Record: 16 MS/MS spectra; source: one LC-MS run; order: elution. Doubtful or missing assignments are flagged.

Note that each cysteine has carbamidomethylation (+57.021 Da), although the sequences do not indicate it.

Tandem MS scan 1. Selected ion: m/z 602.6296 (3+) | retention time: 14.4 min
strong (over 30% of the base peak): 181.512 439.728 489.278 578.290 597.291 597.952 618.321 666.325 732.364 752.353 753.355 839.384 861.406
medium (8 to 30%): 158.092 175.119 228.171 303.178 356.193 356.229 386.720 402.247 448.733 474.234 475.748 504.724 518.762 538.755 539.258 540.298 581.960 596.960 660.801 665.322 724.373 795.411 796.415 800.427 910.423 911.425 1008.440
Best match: NAGKGPGAAATASSSGASTSR (confidence 90%)
Monoisotopic mass: 1804.8664 Da
Matched intensity: 32%
Fragment annotation: 175.12 -> y1 +R, 578.29 -> y6, 665.32 -> y7 +S, 752.35 -> y8 +S, 839.38 -> y9 +S, 910.42 -> y10 +A, 724.37 -> b9, 795.41 -> b10 +A, 448.73 -> b11^2+ +T, 439.73 -> b11-H2O^2+, 518.76 -> b13-H2O^2+, 158.09 -> a2, 596.96 -> prec-NH3^3+, 597.29 -> prec-NH3^3+ iso1

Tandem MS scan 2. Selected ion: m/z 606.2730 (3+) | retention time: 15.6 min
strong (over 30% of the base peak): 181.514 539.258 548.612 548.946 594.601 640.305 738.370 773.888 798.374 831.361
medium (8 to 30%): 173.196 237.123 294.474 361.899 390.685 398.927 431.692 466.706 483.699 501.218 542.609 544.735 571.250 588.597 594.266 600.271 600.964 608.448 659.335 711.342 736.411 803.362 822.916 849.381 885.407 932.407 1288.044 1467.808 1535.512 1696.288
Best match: ASNERDSATSSATYNSR (confidence 90%)
Monoisotopic mass: 1815.7983 Da
Matched intensity: 36%
Fragment annotation: 539.26 -> y4, 640.31 -> y5 +T, 711.34 -> y6 +A, 798.37 -> y7 +S, 885.41 -> y8 +S, 831.36 -> b8, 932.41 -> b9 +T, 466.71 -> b9^2+, 390.69 -> y7-H2O^2+, 501.22 -> b10-H2O^2+, 544.74 -> b11-H2O^2+, 803.36 -> a8, 600.27 -> prec-H2O^3+

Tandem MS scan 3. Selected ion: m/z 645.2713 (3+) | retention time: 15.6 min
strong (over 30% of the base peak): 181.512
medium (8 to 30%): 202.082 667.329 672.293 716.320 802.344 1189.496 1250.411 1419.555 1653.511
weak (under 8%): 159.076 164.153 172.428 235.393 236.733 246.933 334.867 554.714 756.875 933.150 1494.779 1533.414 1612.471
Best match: SNEGDNKPSAEDEEEQR (confidence 90%)
Monoisotopic mass: 1932.7933 Da
Matched intensity: 21%
Fragment annotation: 1189.50 -> y10, 716.32 -> y12^2+ +NK, 802.34 -> y14^2+ +GD, 202.08 -> b2 +SN, 672.29 -> y5-H2O

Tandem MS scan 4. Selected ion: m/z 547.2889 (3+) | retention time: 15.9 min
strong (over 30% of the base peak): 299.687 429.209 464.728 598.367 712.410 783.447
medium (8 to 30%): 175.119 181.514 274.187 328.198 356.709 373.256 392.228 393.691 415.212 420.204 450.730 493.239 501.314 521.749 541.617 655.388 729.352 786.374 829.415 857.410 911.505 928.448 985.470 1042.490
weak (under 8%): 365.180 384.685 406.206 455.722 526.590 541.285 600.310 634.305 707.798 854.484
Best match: KREGEEGAAGGPQVVR (confidence 99%)
Monoisotopic mass: 1638.8438 Da
Matched intensity: 90%
Fragment annotation: 175.12 -> y1 +R, 274.19 -> y2 +V, 373.26 -> y3 +V, 501.31 -> y4 +Q, 598.37 -> y5 +P, 299.69 -> y5^2+, 655.39 -> y6 +G, 328.20 -> y6^2+, 712.41 -> y7 +G, 356.71 -> y7^2+, 783.45 -> y8 +A, 392.23 -> y8^2+, 854.48 -> y9 +A, 911.51 -> y10 +G, 600.31 -> b5, 729.35 -> b6 +E, 365.18 -> b6^2+, 786.37 -> b7 +G, 393.69 -> b7^2+, 857.41 -> b8 +A, 429.21 -> b8^2+, 928.45 -> b9 +A, 464.73 -> b9^2+, 985.47 -> b10 +G, 493.24 -> b10^2+, 1042.49 -> b11 +G, 521.75 -> b11^2+, 634.31 -> b13^2+ +PQ, 384.69 -> b7-H2O^2+, 420.20 -> b8-H2O^2+, 455.72 -> b9-H2O^2+, 829.42 -> a8, 541.29 -> prec-H2O^3+, 541.62 -> prec-NH3^3+

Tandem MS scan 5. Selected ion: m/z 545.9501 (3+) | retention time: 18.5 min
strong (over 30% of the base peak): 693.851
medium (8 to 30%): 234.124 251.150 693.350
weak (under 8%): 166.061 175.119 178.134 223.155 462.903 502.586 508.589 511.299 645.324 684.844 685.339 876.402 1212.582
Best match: LHPSAYGNREPAPAR (confidence 60%)
Fragment annotation: 175.12 -> y1 +R, 511.30 -> y5, 693.35 -> y13^2+, 251.15 -> b2 +LH, 684.84 -> y13-NH3^2+, 223.16 -> a2, 685.34 -> y13-NH3^2+ iso1

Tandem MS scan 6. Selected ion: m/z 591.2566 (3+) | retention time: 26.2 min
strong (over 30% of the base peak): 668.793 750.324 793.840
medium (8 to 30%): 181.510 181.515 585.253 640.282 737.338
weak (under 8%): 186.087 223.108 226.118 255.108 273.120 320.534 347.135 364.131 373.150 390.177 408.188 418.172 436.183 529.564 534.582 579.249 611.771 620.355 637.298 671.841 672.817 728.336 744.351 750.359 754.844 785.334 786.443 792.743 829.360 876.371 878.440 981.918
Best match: GGASYGGGGDDEERMSVK (confidence 90%)
Monoisotopic mass: 1770.7479 Da
Matched intensity: 70%
Fragment annotation: 620.36 -> y5, 878.44 -> y7 +EE, 611.77 -> y11^2+, 640.28 -> y12^2+ +G, 668.79 -> y13^2+ +G, 750.32 -> y14^2+ +Y, 793.84 -> y15^2+ +S, 529.56 -> y15^3+, 829.36 -> y16^2+ +A, 186.09 -> b3 +GGA, 273.12 -> b4 +S, 436.18 -> b5 +Y, 785.33 -> y15-NH3^2+, 255.11 -> b4-H2O, 418.17 -> b5-H2O, 408.19 -> a5, 585.25 -> prec-H2O^3+

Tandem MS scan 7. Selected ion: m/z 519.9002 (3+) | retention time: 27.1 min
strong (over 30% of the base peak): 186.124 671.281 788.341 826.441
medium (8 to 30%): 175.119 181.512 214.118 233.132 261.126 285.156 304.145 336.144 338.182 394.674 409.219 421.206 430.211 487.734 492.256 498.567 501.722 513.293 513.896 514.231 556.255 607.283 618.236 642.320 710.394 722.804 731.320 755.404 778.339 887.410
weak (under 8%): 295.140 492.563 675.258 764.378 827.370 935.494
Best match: IGKDDSDGVDM[Oxidation]AYR (confidence 99%)
Monoisotopic mass: 1556.6777 Da
Matched intensity: 55%
Fragment annotation: 175.12 -> y1 +R, 338.18 -> y2 +Y, 409.22 -> y3 +A, 556.26 -> y4 +M[Oxidation], 671.28 -> y5 +D, 336.14 -> y5^2+, 827.37 -> y7 +GV, 722.80 -> y13^2+, 731.32 -> b7, 788.34 -> b8 +G, 394.67 -> b8^2+, 887.41 -> b9 +V, 501.72 -> b10^2+ +D, 492.26 -> y4-CH4SO, 607.28 -> y5-CH4SO, 304.15 -> y5-CH4SO^2+, 498.57 -> prec-CH4SO^3+, 513.90 -> prec-H2O^3+, 186.12 -> internal GK, 514.23 -> prec-H2O^3+ iso1

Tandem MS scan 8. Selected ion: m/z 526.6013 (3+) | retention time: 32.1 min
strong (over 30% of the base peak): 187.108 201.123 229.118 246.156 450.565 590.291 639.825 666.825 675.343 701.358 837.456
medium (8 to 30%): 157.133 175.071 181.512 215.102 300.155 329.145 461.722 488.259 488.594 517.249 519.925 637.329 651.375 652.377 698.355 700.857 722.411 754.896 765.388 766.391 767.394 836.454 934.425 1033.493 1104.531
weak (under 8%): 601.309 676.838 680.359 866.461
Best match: DLAVKEERFEDAR (confidence 90%)
Monoisotopic mass: 1576.7845 Da
Matched intensity: 58%
Fragment annotation: 246.16 -> y2 +AR, 461.72 -> y7^2+, 590.29 -> y9^2+ +KE, 639.83 -> y10^2+ +V, 675.34 -> y11^2+ +A, 450.57 -> y11^3+, 488.26 -> y12^3+ +L, 229.12 -> b2 +DL, 300.16 -> b3 +A, 666.83 -> b11^2+, 767.39 -> b7-H2O, 201.12 -> a2, 488.59 -> y12^3+ iso1

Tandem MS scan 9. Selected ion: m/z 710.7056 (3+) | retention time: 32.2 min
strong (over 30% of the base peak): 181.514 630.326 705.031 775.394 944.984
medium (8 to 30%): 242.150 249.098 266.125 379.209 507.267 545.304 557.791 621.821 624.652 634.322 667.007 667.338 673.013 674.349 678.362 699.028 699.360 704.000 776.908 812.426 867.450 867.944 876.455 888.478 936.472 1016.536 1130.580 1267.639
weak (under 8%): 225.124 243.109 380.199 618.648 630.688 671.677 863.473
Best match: LQHQATALHNQITEIQER (confidence 99%)
Monoisotopic mass: 2129.0978 Da
Matched intensity: 78%
Fragment annotation: 545.30 -> y4, 674.35 -> y5 +E, 775.39 -> y6 +T, 888.48 -> y7 +I, 1016.54 -> y8 +Q, 1130.58 -> y9 +N, 1267.64 -> y10 +H, 634.32 -> y10^2+, 776.91 -> y13^2+ +TAL, 812.43 -> y14^2+ +A, 876.46 -> y15^2+ +Q, 944.98 -> y16^2+ +H, 630.33 -> y16^3+, 673.01 -> y17^3+ +Q, 242.15 -> b2 +LQ, 379.21 -> b3 +H, 507.27 -> b4 +Q, 863.47 -> b8, 557.79 -> b10^2+ +HN, 621.82 -> b11^2+ +Q, 678.36 -> b12^2+ +I, 867.45 -> y15-H2O^2+, 867.94 -> y15-NH3^2+, 936.47 -> y16-NH3^2+, 225.12 -> b2-NH3, 705.03 -> prec-NH3^3+, 243.11 -> internal NQ, 266.13 -> internal QH

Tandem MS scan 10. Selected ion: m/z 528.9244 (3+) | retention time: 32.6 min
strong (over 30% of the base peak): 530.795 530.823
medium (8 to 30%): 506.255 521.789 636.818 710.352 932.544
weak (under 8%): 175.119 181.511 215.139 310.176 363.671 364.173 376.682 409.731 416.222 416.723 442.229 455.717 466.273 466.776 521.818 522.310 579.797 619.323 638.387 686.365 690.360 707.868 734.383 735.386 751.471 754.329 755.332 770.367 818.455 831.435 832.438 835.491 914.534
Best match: TQHNCLPPGYLER (confidence 90%)
Monoisotopic mass: 1583.7515 Da
Matched intensity: 7%
Fragment annotation: 175.12 -> y1 +R, 734.38 -> y6, 831.44 -> y7 +P, 416.22 -> y7^2+, 754.33 -> b6, 619.32 -> y5-H2O

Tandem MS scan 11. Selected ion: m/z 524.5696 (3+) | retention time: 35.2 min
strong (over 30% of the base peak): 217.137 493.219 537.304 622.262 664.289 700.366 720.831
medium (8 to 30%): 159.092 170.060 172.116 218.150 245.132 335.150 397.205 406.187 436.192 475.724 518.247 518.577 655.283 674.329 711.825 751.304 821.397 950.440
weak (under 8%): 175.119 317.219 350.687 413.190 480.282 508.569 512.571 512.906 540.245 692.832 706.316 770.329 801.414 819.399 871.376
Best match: MLGRDTFEESACR (confidence 99%)
Monoisotopic mass: 1570.6868 Da
Matched intensity: 63%
Fragment annotation: 175.12 -> y1 +R, 335.15 -> y2 +C, 406.19 -> y3 +A, 493.22 -> y4 +S, 622.26 -> y5 +E, 751.30 -> y6 +E, 664.29 -> y11^2+, 720.83 -> y12^2+ +L, 245.13 -> b2 +ML, 674.33 -> b6, 821.40 -> b7 +F, 950.44 -> b8 +E, 475.72 -> b8^2+, 540.25 -> b9^2+ +E, 655.28 -> y11-H2O^2+, 711.83 -> y12-H2O^2+, 217.14 -> a2
Probable co-eluting peptide: WVHAM[Oxidation]ETYGYVAK, charge 3, m/z 524.25; its peaks: 218.15 -> y2, 317.22 -> y3, 480.28 -> y4, 537.30 -> y5, 700.37 -> y6, 770.33 -> b6, 801.41 -> y7, 871.38 -> b7

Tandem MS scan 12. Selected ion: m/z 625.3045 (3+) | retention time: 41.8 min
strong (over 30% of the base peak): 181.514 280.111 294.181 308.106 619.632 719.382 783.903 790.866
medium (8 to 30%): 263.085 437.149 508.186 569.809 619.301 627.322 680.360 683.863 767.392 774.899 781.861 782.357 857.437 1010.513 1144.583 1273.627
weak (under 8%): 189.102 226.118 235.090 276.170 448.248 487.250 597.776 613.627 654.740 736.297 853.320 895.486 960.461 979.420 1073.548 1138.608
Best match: CFEALDKDKSGTIDFK (confidence 99%)
Monoisotopic mass: 1872.8928 Da
Matched intensity: 86%
Fragment annotation: 294.18 -> y2 +FK, 680.36 -> y6, 767.39 -> y7 +S, 895.49 -> y8 +K, 448.25 -> y8^2+, 1010.51 -> y9 +D, 1138.61 -> y10 +K, 569.81 -> y10^2+, 627.32 -> y11^2+ +D, 683.86 -> y12^2+ +L, 719.38 -> y13^2+ +A, 783.90 -> y14^2+ +E, 857.44 -> y15^2+ +F, 308.11 -> b2 +CF, 437.15 -> b3 +E, 508.19 -> b4 +A, 736.30 -> b6 +LD, 979.42 -> b8 +KD, 597.78 -> b10^2+ +KS, 790.87 -> b14^2+, 276.17 -> y2-H2O, 774.90 -> y14-H2O^2+, 781.86 -> b14-H2O^2+, 782.36 -> b14-NH3^2+, 280.11 -> a2, 619.30 -> prec-H2O^3+, 619.63 -> prec-NH3^3+, 487.25 -> internal DKDK

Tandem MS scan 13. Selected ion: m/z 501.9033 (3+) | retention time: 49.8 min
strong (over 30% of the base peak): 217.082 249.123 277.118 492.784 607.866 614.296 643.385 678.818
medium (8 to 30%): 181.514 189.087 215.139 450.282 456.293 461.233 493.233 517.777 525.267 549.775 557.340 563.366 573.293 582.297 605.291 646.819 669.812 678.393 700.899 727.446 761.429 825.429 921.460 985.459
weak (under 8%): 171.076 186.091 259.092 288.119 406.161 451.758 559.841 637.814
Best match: FEELCM[Oxidation]DLFRK (confidence 99%)
Monoisotopic mass: 1502.6898 Da
Matched intensity: 60%
Fragment annotation: 450.28 -> y3 +FRK, 563.37 -> y4 +L, 678.39 -> y5 +D, 825.43 -> y6 +M[Oxidation], 985.46 -> y7 +C, 493.23 -> y7^2+, 549.78 -> y8^2+ +L, 614.30 -> y9^2+ +E, 678.82 -> y10^2+ +E, 277.12 -> b2 +FE, 406.16 -> b3 +E, 761.43 -> y6-CH4SO, 921.46 -> y7-CH4SO, 461.23 -> y7-CH4SO^2+, 517.78 -> y8-CH4SO^2+, 582.30 -> y9-CH4SO^2+, 605.29 -> y9-H2O^2+, 646.82 -> y10-CH4SO^2+, 669.81 -> y10-H2O^2+, 249.12 -> a2, 259.09 -> internal EE

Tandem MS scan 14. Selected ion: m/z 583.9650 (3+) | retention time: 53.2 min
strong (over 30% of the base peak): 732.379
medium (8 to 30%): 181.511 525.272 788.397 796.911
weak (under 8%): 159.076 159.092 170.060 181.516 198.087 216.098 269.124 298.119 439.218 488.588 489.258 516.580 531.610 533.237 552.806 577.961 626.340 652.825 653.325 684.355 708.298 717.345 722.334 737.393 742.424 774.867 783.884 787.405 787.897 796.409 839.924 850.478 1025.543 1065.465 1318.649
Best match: ASQPDFLRIPGEYEK (confidence 99%)
Monoisotopic mass: 1748.8733 Da
Matched intensity: 64%
Fragment annotation: 439.22 -> y3 +YEK, 722.33 -> y6 +PGE, 552.81 -> y9^2+ +LRI, 626.34 -> y10^2+ +F, 732.38 -> y12^2+ +PD, 488.59 -> y12^3+, 796.41 -> y13^2+ +Q, 839.92 -> y14^2+ +S, 159.08 -> b2 +AS, 787.41 -> y13-H2O^2+, 787.90 -> y13-NH3^2+, 269.12 -> b3-H2O, 577.96 -> prec-H2O^3+, 198.09 -> internal SQ-H2O, 216.10 -> internal SQ, 742.42 -> internal PDFLRI, 788.40 -> y13-NH3^2+ iso1, 796.91 -> y13^2+ iso1

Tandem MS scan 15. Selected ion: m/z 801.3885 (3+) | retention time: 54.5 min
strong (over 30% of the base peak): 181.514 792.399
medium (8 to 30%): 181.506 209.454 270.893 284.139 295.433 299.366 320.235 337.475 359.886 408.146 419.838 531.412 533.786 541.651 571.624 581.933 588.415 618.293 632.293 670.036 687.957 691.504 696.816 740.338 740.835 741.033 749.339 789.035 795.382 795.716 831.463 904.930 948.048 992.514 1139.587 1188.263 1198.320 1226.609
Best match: [Gln->pyro-Glu]-QAPWKSEQTHSFSLPNAYTAR (confidence 90%)
Monoisotopic mass: 2401.1451 Da
Matched intensity: 43%
Fragment annotation: 792.40 -> y7, 992.51 -> y9 +SL, 1139.59 -> y10 +F, 1226.61 -> y11 +S, 904.93 -> y16^2+, 632.29 -> b11^2+, 749.34 -> b13^2+ +FS, 696.82 -> b12-H2O^2+, 740.34 -> b13-H2O^2+, 795.38 -> prec-H2O^3+, 795.72 -> prec-NH3^3+, 284.14 -> internal PW, 740.84 -> b13-H2O^2+ iso1

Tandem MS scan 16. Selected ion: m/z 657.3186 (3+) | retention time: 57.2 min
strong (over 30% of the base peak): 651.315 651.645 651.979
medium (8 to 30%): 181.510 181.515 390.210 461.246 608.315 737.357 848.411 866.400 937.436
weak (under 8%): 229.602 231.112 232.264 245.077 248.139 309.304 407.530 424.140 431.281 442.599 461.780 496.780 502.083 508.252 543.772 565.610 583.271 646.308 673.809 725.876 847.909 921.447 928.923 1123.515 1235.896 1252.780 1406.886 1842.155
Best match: QFDEAKKWAEEFAASGR (confidence 99%)
Monoisotopic mass: 1968.9330 Da
Matched intensity: 75%
Fragment annotation: 390.21 -> y4, 461.25 -> y5 +A, 608.32 -> y6 +F, 737.36 -> y7 +E, 866.40 -> y8 +E, 937.44 -> y9 +A, 1123.52 -> y10 +W, 725.88 -> y13^2+ +AKK, 847.91 -> y15^2+ +DE, 565.61 -> y15^3+, 921.45 -> y16^2+ +F, 508.25 -> b8-H2O^2+, 543.77 -> b9-H2O^2+, 248.14 -> a2, 651.32 -> prec-H2O^3+, 651.65 -> prec-NH3^3+, 245.08 -> internal DE, 651.98 -> prec-NH3^3+ iso1, 848.41 -> y15^2+ iso1

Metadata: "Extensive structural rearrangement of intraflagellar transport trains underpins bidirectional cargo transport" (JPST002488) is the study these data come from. This one is from Chlamydomonas reinhardtii. Recorded for this sample: strain: CC-4422 (dhc1b-3, mt+); genotype: dhc1b-3 temperature-sensitive dynein-2 heavy chain mutant; material: cilia; treatment: 34 °C for 10 hours, in situ DSSO cross-linking; medium: Tris-acetate-phosphate (TAP); extract: DSSO cross-linked peptides, size exclusion chromatography fraction; fraction: SEC B12. The protease used was trypsin. The instrument in this experiment was Orbitrap Eclipse.